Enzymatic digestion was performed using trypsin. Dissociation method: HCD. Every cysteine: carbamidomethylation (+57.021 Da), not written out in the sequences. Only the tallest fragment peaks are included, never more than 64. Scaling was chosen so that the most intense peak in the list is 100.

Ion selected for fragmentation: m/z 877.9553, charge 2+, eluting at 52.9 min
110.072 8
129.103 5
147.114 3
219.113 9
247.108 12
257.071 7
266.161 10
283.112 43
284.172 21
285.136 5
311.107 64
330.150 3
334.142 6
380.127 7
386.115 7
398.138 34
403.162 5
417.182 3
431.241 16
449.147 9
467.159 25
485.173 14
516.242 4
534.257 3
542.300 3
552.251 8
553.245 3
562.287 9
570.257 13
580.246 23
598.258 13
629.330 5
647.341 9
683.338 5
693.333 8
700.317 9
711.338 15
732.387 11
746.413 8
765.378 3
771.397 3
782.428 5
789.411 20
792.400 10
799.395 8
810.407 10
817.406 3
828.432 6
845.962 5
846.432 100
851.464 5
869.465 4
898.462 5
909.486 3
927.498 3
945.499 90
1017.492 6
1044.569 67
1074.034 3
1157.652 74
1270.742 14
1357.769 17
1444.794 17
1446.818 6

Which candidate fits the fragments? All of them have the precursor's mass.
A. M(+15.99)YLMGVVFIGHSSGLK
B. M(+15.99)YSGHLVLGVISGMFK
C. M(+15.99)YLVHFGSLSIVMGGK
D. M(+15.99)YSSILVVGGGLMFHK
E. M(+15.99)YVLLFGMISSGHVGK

Candidate D.

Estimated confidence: 0.99
Ion assignments: y1 +K at 147.114, y2 +H at 284.172, y3 +F at 431.241, y4 +M at 562.287, y6 +GL at 732.387, y7 +G at 789.411, y8 +G at 846.432, y9 +V at 945.499, y10 +V at 1044.569, y11 +L at 1157.652, y12 +I at 1270.742, y13 +S at 1357.769, y14 +S at 1444.794, b2 +M(+15.99)Y at 311.107, b3 +S at 398.138, b4 +S at 485.173, b5 +I at 598.258, b6 +L at 711.338, b7 +V at 810.407, b8 +V at 909.486, y1-H2O at 129.103, y2-H2O at 266.161, b2-CH4SO at 247.108, b3-CH4SO at 334.142, b3-H2O at 380.127, b4-H2O at 467.159, b5-CH4SO at 534.257, b5-H2O at 580.246, b6-CH4SO at 647.341, b6-H2O at 693.333, b7-CH4SO at 746.413, b7-H2O at 792.400, a2 at 283.112, a5 at 570.257, int FH at 285.136, H immonium at 110.072